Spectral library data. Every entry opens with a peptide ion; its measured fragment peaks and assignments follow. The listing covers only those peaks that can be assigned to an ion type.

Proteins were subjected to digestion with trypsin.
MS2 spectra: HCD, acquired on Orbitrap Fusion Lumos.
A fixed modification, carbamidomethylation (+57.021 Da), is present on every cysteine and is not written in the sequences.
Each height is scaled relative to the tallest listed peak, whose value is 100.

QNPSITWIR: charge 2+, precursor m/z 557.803
157.097 3 int(PS-28)
167.081 1 int(PS-18)
173.128 2 int(SI-28)
175.118 8 y1
185.092 4 int(PS)
201.123 9 int(SI)
215.138 1 int(IT)
225.098 15 b2-18
226.082 16 b2-17
243.108 16 b2
271.176 1 y2-17
288.202 3 y2
323.134 2 b3-17
399.224 2 int(PSIT)
410.166 4 b4-17
436.752 29 y7(2+)
474.281 9 y3
548.797 41 precursor-18(2+)
575.329 31 y4
624.295 1 b6-17
688.413 15 y5
757.438 1 y6-18
775.445 15 y6
854.486 2 y7-18
855.479 1 y7-17
872.497 100 y7
986.538 3 y8
Reliability: secure, 99%

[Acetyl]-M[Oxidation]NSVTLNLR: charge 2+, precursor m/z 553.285
104.052 32 imm M
175.118 49 y1
190.053 68 b1
373.118 30 b3-18
616.376 100 y5
715.443 49 y6
802.476 27 y7
916.516 100 y8
Reliability: secure, 99%